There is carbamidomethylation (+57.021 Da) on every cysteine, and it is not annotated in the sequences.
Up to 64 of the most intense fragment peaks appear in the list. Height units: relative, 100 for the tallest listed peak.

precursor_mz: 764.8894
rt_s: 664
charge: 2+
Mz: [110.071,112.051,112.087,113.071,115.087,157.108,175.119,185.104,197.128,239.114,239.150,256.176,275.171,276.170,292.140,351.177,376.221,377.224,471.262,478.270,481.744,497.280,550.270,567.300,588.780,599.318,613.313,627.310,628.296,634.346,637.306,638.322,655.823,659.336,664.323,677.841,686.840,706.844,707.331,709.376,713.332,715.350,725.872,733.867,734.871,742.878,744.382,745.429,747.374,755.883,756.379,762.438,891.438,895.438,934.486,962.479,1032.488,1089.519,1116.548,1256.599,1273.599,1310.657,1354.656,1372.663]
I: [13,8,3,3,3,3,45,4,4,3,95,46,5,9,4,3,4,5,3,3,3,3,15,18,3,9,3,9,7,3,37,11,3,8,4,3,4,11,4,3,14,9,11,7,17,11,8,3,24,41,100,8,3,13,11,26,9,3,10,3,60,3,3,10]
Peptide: VRPSGHEGAAPGHTR, 99%
Modifications: none; Calculated mass: 1527.7655 Da; Explained intensity: 75%; Cleavages seen: 12 of 14; Protein's organism: Homo sapiens; Observed mass: 1527.764 Da
Peak assignments:
| m/z | ion |
|---|---|
| 175.119 | y_1 |
| 276.170 | y_2 |
| 567.300 | y_5 |
| 709.376 | y_7 |
| 895.438 | y_9 |
| 1032.488 | y_10 |
| 1089.519 | y_11 |
| 588.780 | y_12++ |
| 1273.599 | y_13 |
| 637.306 | y_13++ |
| 715.350 | y_14++ |
| 256.176 | b_2 |
| 497.280 | b_5 |
| 634.346 | b_6 |
| 891.438 | b_9 |
| 962.479 | b_10 |
| 481.744 | b_10++ |
| 1116.548 | b_12 |
| 627.310 | b_13++ |
| 1354.656 | b_14 |
| 677.841 | b_14++ |
| 157.108 | y_1-H2O |
| 550.270 | y_5-NH3 |
| 628.296 | y_13-H2O++ |
| 706.844 | y_14-NH3++ |
| 239.150 | b_2-NH3 |
| 934.486 | a_10 |
| 755.883 | precursor-H2O++ |
| 756.379 | precursor-NH3++ |
| 239.114 | internal HT |
| 292.140 | internal PGH |
| 110.071 | immonium H |
| 112.087 | immonium R-NH3 |

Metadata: organism=Homo sapiens. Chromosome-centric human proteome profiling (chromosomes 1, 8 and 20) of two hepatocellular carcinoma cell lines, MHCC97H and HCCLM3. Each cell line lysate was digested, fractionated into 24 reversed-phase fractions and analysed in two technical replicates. Experimental condition: run type: fraction series; strain: MHCC97H; material: cells; health: hepatocellular carcinoma; method: Q Exactive, data-dependent LC-MS/MS. Precursor fragmentation: HCD.